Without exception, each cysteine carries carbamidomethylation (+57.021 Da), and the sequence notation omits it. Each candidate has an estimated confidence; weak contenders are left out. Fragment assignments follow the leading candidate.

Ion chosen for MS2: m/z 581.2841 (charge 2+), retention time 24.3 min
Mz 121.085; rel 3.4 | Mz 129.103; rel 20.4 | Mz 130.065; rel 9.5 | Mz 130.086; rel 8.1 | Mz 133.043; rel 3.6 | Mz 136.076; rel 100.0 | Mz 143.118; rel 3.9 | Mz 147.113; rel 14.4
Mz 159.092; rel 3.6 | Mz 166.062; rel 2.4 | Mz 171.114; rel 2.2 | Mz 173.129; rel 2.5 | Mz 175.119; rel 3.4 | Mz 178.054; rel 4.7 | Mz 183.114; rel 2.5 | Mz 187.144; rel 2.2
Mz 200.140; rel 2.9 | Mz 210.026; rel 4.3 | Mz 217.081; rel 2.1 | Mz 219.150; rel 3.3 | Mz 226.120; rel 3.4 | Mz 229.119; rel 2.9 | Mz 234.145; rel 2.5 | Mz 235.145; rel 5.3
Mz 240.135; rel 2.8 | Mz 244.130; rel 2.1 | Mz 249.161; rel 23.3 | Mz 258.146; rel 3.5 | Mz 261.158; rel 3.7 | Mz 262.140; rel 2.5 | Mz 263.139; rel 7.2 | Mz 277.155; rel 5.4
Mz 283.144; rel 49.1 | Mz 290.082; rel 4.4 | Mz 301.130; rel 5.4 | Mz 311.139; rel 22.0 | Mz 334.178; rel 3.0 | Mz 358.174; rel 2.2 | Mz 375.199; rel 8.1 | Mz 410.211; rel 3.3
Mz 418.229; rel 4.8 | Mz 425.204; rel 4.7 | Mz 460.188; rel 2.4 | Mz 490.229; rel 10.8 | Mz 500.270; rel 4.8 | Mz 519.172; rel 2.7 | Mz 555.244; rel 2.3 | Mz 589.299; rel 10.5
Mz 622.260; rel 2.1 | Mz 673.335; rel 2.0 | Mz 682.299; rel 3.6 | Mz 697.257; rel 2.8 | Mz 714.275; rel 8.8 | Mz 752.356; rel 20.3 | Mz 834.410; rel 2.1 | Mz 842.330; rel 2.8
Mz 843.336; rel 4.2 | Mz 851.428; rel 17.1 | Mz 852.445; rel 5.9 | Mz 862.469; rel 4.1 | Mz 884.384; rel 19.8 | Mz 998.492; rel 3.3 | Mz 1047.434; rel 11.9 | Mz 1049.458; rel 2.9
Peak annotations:
- 147.113: y1 +K
- 261.158: y2 +N
- 375.199: y3 +N
- 490.229: y4 +D
- 589.299: y5 +V
- 752.356: y6 +Y
- 851.428: y7 +V
- 998.492: y8 +F
- 311.139: b2 +YF
- 410.211: b3 +V
- 129.103: y1-H2O
- 130.086: y1-NH3
- 244.130: y2-NH3
- 358.174: y3-NH3
- 834.410: y7-NH3
- 884.384: b7-NH3
- 283.144: a2
- 235.145: internal-VY-CO
- 263.139: internal-VY
- 136.076: imm. Y
Possible sequences:
- YFVYVDNNK (very strong)
Mods: none; Calculated mass: 1160.5502 Da; Precursor mass error: +2.9 ppm; Cleavages seen: 8 of 8; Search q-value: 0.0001; Observed mass: 1160.554 Da; Order not shown by the fragments: none

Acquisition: For digestion, trypsin was used. Fragmentation was carried out by HCD.